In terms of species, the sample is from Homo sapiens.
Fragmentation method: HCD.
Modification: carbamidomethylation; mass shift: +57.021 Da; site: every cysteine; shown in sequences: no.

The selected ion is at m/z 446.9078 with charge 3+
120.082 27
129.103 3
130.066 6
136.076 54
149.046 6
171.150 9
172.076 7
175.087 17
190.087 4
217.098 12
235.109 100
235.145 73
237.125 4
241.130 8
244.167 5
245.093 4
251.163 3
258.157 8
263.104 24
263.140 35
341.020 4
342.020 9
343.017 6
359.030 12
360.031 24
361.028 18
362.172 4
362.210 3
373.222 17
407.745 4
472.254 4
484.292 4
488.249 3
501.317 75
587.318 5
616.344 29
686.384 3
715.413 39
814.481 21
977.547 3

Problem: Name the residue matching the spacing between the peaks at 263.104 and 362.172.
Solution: Spacing 99.068 -> valine (V), residue mass 99.068.

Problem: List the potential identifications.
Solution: DFVYVVDTRPK
Chance of being right: 99%
Not ruled out: none in contention

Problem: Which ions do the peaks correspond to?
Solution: 120.082 (Imm-F), 129.103 (y1-H2O), 136.076 (Imm-Y), 235.109 (a2), 235.145 (internal-VY-CO), 244.167 (y2), 245.093 (b2-H2O), 251.163 (y4++), 258.157 (internal-TR), 263.104 (b2), 263.140 (internal-VY), 362.172 (b3), 362.210 (internal-VYV), 407.745 (y7++), 472.254 (internal-VDTR), 484.292 (y4-NH3), 501.317 (y4), 616.344 (y5), 715.413 (y6), 814.481 (y7), 977.547 (y8)

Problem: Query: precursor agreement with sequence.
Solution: The mass error is +2.7 ppm, as the calculated m/z is 446.9066.

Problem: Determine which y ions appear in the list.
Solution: y2, y4, y5, y6, y7 and y8.

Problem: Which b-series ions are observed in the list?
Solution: b2 and b3.